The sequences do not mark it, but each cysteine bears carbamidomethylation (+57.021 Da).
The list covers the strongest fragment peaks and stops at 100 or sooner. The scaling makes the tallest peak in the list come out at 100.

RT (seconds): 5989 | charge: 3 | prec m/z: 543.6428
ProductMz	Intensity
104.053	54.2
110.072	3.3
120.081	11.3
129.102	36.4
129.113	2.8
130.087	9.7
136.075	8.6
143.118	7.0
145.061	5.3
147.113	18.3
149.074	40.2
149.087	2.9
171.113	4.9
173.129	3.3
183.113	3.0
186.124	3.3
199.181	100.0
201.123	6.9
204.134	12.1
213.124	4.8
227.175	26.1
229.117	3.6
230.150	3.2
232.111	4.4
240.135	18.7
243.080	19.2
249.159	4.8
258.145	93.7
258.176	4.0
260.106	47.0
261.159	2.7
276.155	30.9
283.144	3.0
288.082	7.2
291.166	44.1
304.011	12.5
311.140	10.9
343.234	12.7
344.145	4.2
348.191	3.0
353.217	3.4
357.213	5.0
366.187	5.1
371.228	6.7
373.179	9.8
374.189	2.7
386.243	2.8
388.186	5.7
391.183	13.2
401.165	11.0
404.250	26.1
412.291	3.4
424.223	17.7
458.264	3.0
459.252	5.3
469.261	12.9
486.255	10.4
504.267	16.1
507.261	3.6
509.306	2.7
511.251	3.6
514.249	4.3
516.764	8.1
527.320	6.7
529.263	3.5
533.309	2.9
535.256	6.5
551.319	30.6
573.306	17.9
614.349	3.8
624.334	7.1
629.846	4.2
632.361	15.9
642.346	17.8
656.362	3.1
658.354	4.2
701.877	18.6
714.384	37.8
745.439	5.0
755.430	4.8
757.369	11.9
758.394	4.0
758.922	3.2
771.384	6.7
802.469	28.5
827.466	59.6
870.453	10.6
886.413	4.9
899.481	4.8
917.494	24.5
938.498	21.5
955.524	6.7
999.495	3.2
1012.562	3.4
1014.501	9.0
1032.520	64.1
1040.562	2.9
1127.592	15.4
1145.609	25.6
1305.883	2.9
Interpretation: ILSGLIDDGLKIDEK (confidence 99%)
PTMs: none
Theoretical neutral mass: 1627.9033 Da
Error: +2.0 ppm
Bonds covered: 13 of 14
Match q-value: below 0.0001
Ion assignments:
| m/z | ion |
|---|---|
| 129.102 | y1-H2O |
| 130.087 | y1-NH3 |
| 143.118 | int GL-CO |
| 145.061 | int SG |
| 147.113 | y1 |
| 171.113 | int GL |
| 173.129 | int LS-CO |
| 183.113 | int LS-H2O |
| 199.181 | a2 |
| 201.123 | int LS |
| 227.175 | b2 |
| 229.117 | int ID |
| 258.145 | y2-H2O |
| 276.155 | y2 |
| 288.082 | int DDG |
| 343.234 | a4 |
| 344.145 | int IDD |
| 353.217 | b4-H2O |
| 357.213 | int KID |
| 371.228 | b4 |
| 391.183 | y3 |
| 401.165 | int IDDG |
| 412.291 | int GLKI |
| 459.252 | y8^2 |
| 486.255 | y4-H2O |
| 504.267 | y4 |
| 516.764 | y9^2 |
| 573.306 | y10^2 |
| 614.349 | y5-H2O |
| 629.846 | y11^2 |
| 632.361 | y5 |
| 658.354 | y12^2 |
| 701.877 | y13^2 |
| 745.439 | y6 |
| 802.469 | y7 |
| 899.481 | y8-H2O |
| 917.494 | y8 |
| 1014.501 | y9-H2O |
| 1032.520 | y9 |
| 1127.592 | y10-H2O |
| 1145.609 | y10 |

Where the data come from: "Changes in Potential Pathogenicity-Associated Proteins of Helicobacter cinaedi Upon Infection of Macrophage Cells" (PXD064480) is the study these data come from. Material from Helicobacter cinaedi CCUG 18818 = ATCC BAA-847 was analysed. Conditions of this sample: strain: ATCC BAA-847. Digestion: trypsin. Instrument | Q Exactive HF.